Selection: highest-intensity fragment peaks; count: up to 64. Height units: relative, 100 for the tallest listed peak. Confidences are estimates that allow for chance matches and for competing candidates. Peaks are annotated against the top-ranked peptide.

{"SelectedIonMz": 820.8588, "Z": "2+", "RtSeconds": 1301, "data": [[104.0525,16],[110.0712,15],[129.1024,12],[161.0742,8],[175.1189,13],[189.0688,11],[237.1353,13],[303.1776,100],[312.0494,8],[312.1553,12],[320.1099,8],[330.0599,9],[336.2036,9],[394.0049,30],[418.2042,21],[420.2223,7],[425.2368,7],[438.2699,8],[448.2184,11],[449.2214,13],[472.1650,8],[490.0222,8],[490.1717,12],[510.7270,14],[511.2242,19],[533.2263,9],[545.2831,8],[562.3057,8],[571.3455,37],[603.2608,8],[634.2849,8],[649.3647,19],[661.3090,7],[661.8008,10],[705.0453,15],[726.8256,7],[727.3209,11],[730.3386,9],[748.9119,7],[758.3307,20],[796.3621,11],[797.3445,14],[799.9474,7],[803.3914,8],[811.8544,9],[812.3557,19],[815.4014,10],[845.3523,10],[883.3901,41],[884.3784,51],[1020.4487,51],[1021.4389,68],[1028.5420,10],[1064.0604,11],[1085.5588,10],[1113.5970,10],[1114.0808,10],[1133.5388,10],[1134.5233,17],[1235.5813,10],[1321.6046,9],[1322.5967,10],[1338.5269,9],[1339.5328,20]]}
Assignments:
175.1189 → y1
303.1776 → y2
418.2042 → y3
796.3621 → y6
883.3901 → y7
1020.4487 → y8
510.7270 → y8++
1133.5388 → y9
1321.6046 → y11
661.3090 → y11++
726.8256 → y12++
189.0688 → b2
320.1099 → b3
758.3307 → b7
603.2608 → b6-H2O
161.0742 → a2
730.3386 → a7
811.8544 → precursor-H2O++
812.3557 → precursor-NH3++
104.0525 → imm(M)
110.0712 → imm(H)
727.3209 → y12++ 13C
1322.5967 → y11 13C
First choice: GMMSTIHSYTNDQR
Posterior probability: 99%
Modifications: none
Calculated monoisotopic mass: 1639.7083 Da
Share of listed intensity explained: 42%
Bond coverage: 9 of 13
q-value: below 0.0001
Protein: Glyceraldehyde-3-phosphate dehydrogenase (Amuc_1417, B2UKW7)
Organism: Akkermansia muciniphila
Residues the ladder does not order: G1-M2, S4-T5, Y9-N11

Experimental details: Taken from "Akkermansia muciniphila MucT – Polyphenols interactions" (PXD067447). The sample was prepared from Akkermansia muciniphila ATCC BAA-835. Conditions of this sample: strain: MucT (ATCC BAA-835); material: cells; medium: basal medium; treatment: vehicle control; time: 12 h. Proteins were proteolysed with trypsin. MS instrument: Orbitrap Exploris 480 | fragmentation: HCD.